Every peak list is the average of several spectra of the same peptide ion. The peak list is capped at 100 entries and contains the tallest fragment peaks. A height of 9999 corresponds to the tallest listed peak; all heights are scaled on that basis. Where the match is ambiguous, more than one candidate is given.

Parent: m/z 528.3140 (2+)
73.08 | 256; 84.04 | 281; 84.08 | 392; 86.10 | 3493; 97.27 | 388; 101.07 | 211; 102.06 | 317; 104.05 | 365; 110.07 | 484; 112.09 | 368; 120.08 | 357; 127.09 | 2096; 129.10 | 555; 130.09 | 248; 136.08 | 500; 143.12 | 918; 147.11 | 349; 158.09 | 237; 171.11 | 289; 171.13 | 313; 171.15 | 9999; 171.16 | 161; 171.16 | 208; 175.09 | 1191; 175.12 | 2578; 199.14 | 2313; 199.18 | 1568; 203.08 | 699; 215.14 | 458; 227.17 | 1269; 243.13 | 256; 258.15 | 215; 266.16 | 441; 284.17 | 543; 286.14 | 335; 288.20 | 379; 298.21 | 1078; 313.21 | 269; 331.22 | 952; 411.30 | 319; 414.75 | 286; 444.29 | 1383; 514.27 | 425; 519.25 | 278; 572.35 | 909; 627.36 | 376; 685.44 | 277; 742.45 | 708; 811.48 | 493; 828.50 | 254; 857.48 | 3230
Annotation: a2 (171.15); immonium L/I (86.10); y8 (857.48); y1 (175.12); b2 (199.14); y4 (444.29); internal GL-CO (143.12); y5 (572.35); y7 (742.45); y2 (288.20); immonium R-NH3 (112.09); internal N[Deamidated]GL (286.14); internal GL (171.11); immonium Q-NH3 (84.04); y6 (685.44); y1-NH3 (158.09); immonium Q (101.07)
Leading candidate: VVN[Deamidated]GLQGVLR
Confidence in the match: 0.99
Alternative assignments: none
Modifications: deamidation on N3; Elemental formula: C46H82N14O14; Monoisotopic mass: 1054.6135 Da; Bonds covered: 7 of 9; Protein: CsgBAC operon transcriptional regulatory protein (csgD, P52106); Protein's organism: Escherichia coli

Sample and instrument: Sampled organism(s): Escherichia coli. The experiment used HCD for fragmentation.